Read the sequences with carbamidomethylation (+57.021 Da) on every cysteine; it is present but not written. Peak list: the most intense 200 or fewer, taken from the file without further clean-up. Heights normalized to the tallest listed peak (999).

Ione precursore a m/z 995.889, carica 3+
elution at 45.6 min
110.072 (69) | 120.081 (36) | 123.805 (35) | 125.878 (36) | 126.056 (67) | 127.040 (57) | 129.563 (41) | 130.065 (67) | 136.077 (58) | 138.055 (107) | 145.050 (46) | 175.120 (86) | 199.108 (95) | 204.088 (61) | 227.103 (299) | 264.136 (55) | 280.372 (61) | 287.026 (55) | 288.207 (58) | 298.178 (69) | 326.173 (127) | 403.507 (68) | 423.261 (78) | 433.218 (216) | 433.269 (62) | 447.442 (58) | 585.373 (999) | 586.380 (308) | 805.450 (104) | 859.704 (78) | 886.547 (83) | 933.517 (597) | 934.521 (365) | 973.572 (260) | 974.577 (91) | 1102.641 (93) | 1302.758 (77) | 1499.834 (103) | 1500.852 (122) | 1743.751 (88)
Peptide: VLHALQEAAPEVVQPTTVQSSTIPSLLR selected as M+1 [probable]
Theoretical neutral mass: 2983.6342 Da
Backbone bonds with an ion: 7 of 27
Organism: Homo sapiens
Explained peaks: y1 +R (175.120), y2 +L (288.207), y5 +PSL (585.373), y8 +STI (886.547), y9 +S (973.572), y14 (1499.834), b9 (933.517), y15-H2O++ (805.450), int(PT) (199.108), int(PE) (227.103), int(IPS) (298.178), int(PEV) (326.173), Imm-H (110.072), y5 iso1 (586.380), b9 iso1 (934.521), y9 iso1 (974.577)

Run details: The sample under study is from Homo sapiens. Enzyme used for proteolysis: trypsin. Tandem mass spectra were obtained by HCD.